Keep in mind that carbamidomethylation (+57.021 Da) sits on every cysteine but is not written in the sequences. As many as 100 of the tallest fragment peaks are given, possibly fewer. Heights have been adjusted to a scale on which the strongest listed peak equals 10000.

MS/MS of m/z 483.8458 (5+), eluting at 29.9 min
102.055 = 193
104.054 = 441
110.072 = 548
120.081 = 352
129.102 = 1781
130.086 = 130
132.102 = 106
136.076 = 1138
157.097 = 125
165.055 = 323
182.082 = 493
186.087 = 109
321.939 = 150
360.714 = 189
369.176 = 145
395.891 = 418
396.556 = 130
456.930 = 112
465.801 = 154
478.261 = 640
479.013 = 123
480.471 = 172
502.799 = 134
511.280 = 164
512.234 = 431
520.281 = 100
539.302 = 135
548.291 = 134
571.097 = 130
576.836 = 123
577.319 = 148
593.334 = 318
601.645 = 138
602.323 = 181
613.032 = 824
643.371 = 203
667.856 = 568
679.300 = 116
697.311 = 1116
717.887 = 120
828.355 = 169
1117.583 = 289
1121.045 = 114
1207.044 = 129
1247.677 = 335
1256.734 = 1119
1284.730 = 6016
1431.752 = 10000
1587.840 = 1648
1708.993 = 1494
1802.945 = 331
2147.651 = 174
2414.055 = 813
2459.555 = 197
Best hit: PSIVGRPRHQGVM(ox)VGMGQKDSY
Est. probability: 80%
Other possibilities: PSIVGRPRHQGVMVGM(ox)GQKDSY (5%)
Observed mass: 2414.193 Da
Labelled peaks, assuming the first: 104.054 [immonium M], 110.072 [immonium H], 136.076 [immonium Y], 157.097 [a2], 182.082 [y1], 186.087 [int(QG)], 395.891 [b11^3], 512.234 [y4], 593.334 [b11^2], 679.300 [y6-18], 697.311 [y6], 828.355 [y7], 1117.583 [b21^2], 1256.734 [a12], 1284.730 [b12], 1431.752 [b13], 1587.840 [b15]

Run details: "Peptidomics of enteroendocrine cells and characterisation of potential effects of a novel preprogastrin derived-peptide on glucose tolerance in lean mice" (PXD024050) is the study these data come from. Material from Mus musculus was analysed. No protease was used to prepare these peptides. Run on Q Exactive.